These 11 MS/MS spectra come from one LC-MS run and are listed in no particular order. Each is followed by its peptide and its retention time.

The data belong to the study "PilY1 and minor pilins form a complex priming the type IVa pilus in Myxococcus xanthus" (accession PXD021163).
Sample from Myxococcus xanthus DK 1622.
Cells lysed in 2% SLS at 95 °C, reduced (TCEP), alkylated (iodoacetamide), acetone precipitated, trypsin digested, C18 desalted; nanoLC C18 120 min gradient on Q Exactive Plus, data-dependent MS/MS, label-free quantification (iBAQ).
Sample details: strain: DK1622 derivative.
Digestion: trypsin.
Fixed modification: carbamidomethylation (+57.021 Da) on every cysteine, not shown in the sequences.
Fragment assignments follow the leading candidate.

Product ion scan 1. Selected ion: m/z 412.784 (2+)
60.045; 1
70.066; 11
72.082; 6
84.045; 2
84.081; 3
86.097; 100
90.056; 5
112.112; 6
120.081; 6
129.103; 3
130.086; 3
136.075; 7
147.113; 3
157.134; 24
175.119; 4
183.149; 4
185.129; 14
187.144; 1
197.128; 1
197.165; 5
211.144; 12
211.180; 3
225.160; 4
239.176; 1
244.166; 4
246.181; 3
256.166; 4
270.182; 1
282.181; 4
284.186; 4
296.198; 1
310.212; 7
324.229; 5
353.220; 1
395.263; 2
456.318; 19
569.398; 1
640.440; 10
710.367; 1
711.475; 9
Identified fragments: 86.097 is immonium L/I, 157.134 is a2, 456.318 is y4, 185.129 is b2, 211.144 is LP internal, 70.066 is immonium P, 640.440 is y6, 711.475 is y7, 310.212 is PLV internal, 72.082 is immonium V, 324.229 is LPL internal, 183.149 is LP-28 internal, 256.166 is b3, 282.181 is ALP internal, 246.181 is y2, 147.113 is y1, 129.103 is y1-18, 130.086 is y1-17, 84.081 is immonium K-17, 395.263 is ALPL internal, 569.398 is y5, 353.220 is AALP internal
Top hit: LAALPLVK
Confidence in the match: 99%
Elution time: 40.7 minutes

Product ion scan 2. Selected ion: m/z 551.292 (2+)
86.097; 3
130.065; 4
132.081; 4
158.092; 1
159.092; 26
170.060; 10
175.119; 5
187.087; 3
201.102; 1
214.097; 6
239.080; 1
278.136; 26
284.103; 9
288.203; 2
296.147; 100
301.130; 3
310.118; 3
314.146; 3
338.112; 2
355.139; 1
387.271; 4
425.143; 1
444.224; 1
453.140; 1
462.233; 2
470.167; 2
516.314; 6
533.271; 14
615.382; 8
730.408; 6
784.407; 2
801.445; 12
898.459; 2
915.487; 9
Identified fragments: 159.092 is immonium W, 801.445 is y7, 284.103 is b2-17, 915.487 is y8, 615.382 is y5, 516.314 is y4, 730.408 is y6, 175.119 is y1, 387.271 is y3, 86.097 is immonium L/I, 301.130 is b2, 898.459 is y8-17, 470.167 is b4-17, 288.203 is y2, 355.139 is b3-17, 158.092 is y1-17
Top hit: WNADVEVIR
Confidence in the match: 90%
Elution time: 34.7 minutes

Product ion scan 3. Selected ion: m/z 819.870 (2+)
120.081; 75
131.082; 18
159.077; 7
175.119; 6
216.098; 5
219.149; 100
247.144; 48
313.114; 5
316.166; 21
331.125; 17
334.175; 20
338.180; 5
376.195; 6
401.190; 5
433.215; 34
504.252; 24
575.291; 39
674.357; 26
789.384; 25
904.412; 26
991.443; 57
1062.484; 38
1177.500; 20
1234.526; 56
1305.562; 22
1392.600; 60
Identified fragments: 219.149 is a2, 120.081 is immonium F, 1392.600 is y16, 991.443 is y11, 1234.526 is y14, 247.144 is b2, 575.291 is y7, 1062.484 is y12, 433.215 is y5, 674.357 is y8, 904.412 is y10, 789.384 is y9, 504.252 is y6, 1305.562 is y15, 316.166 is b3-18, 1177.500 is y13, 334.175 is b3, 131.082 is SA-28 internal, 331.125 is SAGD internal, 159.077 is SA internal, 376.195 is y4, 175.119 is y1, 216.098 is SAG internal
Top hit: FVSAGDASDDVAAGGGSR
Confidence in the match: 99%
Elution time: 18.0 minutes

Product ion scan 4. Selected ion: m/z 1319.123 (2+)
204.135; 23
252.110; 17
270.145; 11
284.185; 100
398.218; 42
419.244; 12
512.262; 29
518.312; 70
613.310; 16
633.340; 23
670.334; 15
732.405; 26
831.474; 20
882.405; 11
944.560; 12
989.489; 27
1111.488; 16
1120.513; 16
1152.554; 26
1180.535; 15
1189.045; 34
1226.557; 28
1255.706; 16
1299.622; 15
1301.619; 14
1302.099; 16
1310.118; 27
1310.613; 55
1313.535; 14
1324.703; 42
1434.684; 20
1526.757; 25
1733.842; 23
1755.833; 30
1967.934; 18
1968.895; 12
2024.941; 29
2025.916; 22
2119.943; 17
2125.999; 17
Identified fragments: 518.312 is y4, 1310.613 is precursor-17^2+, 1324.703 is y11, 398.218 is b3, 1189.045 is y21^2+, 1755.833 is y15, 2024.941 is y18, 512.262 is b4, 1310.118 is precursor-18^2+, 732.405 is y6, 1526.757 is y13, 633.340 is y5, 831.474 is y7, 1967.934 is y17, 2125.999 is y19, 2119.943 is b19, 252.110 is HN internal, 1111.488 is b10, 613.310 is b5, 1120.513 is y20^2+, 1180.535 is y21-17^2+, 670.334 is b6, 1313.535 is b12, 419.244 is y3, 944.560 is y8, 882.405 is b8
Top hit: IFHNTGPDNDSDHNELVVDVLMR
Confidence in the match: 99%
Elution time: 46.6 minutes

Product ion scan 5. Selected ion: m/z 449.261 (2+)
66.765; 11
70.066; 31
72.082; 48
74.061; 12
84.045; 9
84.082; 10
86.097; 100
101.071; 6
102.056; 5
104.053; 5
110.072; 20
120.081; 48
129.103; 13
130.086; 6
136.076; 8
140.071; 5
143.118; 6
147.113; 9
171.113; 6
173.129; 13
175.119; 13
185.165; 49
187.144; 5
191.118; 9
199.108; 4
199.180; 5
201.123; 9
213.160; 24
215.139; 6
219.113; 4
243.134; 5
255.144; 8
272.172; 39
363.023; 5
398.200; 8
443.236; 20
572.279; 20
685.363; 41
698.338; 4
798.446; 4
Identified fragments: 86.097 is immonium L/I, 185.165 is a2, 72.082 is immonium V, 685.363 is y6, 272.172 is y2, 70.066 is immonium P, 213.160 is b2, 572.279 is y5, 443.236 is y4, 175.119 is y1, 84.045 is immonium E-18, 255.144 is y2-17, 215.139 is LE-28 internal, 102.056 is immonium E, 243.134 is LE internal, 798.446 is y7
Top hit: VLLEGNPR
Confidence in the match: 99%
Elution time: 18.2 minutes

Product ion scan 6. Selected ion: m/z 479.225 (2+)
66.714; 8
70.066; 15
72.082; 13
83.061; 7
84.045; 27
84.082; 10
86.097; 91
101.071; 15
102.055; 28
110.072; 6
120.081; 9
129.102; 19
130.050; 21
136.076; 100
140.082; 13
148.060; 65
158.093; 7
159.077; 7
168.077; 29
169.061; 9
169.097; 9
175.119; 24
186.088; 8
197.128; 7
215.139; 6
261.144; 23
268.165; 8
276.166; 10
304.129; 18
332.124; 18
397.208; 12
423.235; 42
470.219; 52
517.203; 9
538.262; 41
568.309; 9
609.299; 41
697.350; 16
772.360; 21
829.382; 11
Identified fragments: 136.076 is immonium Y, 470.219 is precursor-18^2+, 423.235 is y3, 538.262 is y4, 609.299 is y5, 168.077 is b2-18, 84.045 is immonium Q-17, 175.119 is y1, 772.360 is y6, 332.124 is b3-17, 101.071 is a1, 829.382 is y7, 276.166 is y2, 517.203 is b5-18, 169.061 is b2-17, 120.081 is immonium F, 186.088 is b2, 158.093 is a2
Top hit: QGYADFTR
Confidence in the match: 99%
Elution time: 19.3 minutes

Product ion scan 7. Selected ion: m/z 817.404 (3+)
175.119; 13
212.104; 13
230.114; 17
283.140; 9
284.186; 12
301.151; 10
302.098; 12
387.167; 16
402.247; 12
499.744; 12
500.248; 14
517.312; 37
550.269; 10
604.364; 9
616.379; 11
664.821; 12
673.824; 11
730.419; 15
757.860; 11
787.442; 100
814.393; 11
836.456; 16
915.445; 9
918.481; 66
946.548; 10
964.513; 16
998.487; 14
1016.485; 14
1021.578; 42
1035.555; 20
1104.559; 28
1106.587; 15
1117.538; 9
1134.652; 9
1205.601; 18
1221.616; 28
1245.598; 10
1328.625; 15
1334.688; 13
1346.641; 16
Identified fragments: 787.442 is y8, 918.481 is y9, 517.312 is y5, 1104.559 is y10, 1205.601 is y11, 230.114 is TQ internal, 1346.641 is b12, 730.419 is y7, 1328.625 is b12-18, 1016.485 is b9, 500.248 is b9-18^2+ isotope, 998.487 is b9-18, 212.104 is TQ-18 internal, 175.119 is y1, 664.821 is b12-18^2+, 499.744 is b9-18^2+, 616.379 is y6, 757.860 is b13-18^2+, 814.393 is b7, 673.824 is b12^2+, 550.269 is b10-18^2+, 1245.598 is b11, 915.445 is b8, 1117.538 is b10
Top hit: KGEELQETTTQTWMGNVGATLR
Confidence in the match: 99%
Elution time: 43.3 minutes

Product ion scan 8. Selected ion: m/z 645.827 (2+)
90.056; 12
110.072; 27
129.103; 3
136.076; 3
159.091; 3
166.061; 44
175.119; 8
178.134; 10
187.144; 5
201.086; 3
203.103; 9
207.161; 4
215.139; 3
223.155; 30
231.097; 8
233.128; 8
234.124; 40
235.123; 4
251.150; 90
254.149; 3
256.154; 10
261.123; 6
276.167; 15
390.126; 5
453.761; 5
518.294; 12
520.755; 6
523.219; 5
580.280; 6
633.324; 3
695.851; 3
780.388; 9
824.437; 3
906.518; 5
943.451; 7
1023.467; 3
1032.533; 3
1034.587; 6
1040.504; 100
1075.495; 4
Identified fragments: 1040.504 is y8, 251.150 is b2, 223.155 is a2, 110.072 is immonium H, 276.167 is y2, 518.294 is y4, 203.103 is ET-28 internal, 780.388 is y6, 175.119 is y1, 233.128 is PY-28 internal, 231.097 is ET internal, 943.451 is y7, 580.280 is y9-18^2+, 520.755 is y8^2+, 261.123 is PY internal, 523.219 is PYFD internal, 136.076 is immonium Y, 633.324 is y5
Top hit: LHPYFDLETR
Confidence in the match: 99%
Elution time: 35.4 minutes

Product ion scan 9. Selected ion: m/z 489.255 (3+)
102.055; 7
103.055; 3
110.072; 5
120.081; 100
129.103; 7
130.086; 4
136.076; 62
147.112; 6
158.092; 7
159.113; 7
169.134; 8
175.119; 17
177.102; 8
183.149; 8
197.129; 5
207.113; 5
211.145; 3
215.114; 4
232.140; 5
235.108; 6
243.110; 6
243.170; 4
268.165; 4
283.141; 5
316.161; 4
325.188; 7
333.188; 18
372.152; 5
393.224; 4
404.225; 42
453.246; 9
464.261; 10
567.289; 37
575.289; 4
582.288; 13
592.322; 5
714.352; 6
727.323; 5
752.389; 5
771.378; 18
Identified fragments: 120.081 is immonium F, 136.076 is immonium Y, 404.225 is y4, 567.289 is y5, 771.378 is y7, 333.188 is y3, 175.119 is y1, 582.288 is b5, 453.246 is b4, 183.149 is a2, 158.092 is y1-17, 325.188 is b3, 102.055 is immonium E, 714.352 is y6, 243.110 is NQ internal, 235.108 is YA internal, 752.389 is b7, 207.113 is YA-28 internal, 232.140 is y2, 372.152 is NQE internal, 316.161 is y3-17, 215.114 is y2-17, 211.145 is b2
Top hit: PINQELGFYATGR
Confidence in the match: 99%
Elution time: 38.0 minutes

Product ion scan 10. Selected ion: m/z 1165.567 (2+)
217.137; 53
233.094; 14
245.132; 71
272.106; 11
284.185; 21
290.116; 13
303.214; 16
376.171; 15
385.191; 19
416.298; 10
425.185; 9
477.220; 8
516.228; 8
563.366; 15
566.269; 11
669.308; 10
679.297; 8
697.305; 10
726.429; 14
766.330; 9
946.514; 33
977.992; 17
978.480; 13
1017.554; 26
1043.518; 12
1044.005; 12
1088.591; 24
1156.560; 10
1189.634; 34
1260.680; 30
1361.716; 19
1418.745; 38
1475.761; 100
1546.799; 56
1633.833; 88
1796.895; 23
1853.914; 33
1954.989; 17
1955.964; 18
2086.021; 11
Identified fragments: 1475.761 is y14, 1633.833 is y16, 245.132 is b2, 1546.799 is y15, 217.137 is a2, 1418.745 is y13, 1189.634 is y10, 946.514 is y7, 1853.914 is y18, 1260.680 is y11, 1017.554 is y8, 1088.591 is y9, 1796.895 is y17, 1361.716 is y12, 977.992 is y19^2+, 303.214 is y2, 376.171 is b3, 563.366 is y4, 233.094 is MT internal, 726.429 is y5, 290.116 is MTG internal, 1043.518 is y20^2+, 272.106 is MTG-18 internal, 2086.021 is y20, 1156.560 is precursor-18^2+, 697.305 is b6, 669.308 is a6, 416.298 is y3, 766.330 is b7-18, 679.297 is b6-18, 516.228 is b5-18, 477.220 is b4
Top hit: MLMTGYSAGGTATAAGYYFLRK
Confidence in the match: 99%
Elution time: 48.7 minutes

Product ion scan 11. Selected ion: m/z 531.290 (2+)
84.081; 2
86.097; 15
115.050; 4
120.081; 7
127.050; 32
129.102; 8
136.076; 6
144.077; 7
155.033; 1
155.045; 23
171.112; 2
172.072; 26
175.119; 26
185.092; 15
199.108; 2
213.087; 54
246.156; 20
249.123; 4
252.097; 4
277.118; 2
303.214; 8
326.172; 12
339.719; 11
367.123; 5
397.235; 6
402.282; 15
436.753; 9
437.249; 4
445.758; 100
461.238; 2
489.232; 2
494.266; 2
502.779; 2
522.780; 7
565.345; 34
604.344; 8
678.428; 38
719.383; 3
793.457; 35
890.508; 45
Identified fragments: 445.758 is y7^2+, 213.087 is PD internal, 890.508 is y7, 678.428 is y5, 793.457 is y6, 565.345 is y4, 175.119 is y1, 172.072 is b2, 155.045 is b2-17, 402.282 is y3, 185.092 is PD-28 internal, 86.097 is immonium L/I, 326.172 is PDL internal, 339.719 is y5^2+, 436.753 is y7-18^2+, 303.214 is y2, 144.077 is a2, 522.780 is precursor-17^2+, 397.235 is y6^2+, 136.076 is immonium Y, 367.123 is b4-17, 437.249 is y7-17^2+, 252.097 is b3-17, 494.266 is y8-17^2+, 489.232 is PDLY internal, 84.081 is immonium K-17, 502.779 is y8^2+
Top hit: GNPDLYVKR
Confidence in the match: 99%
Elution time: 12.1 minutes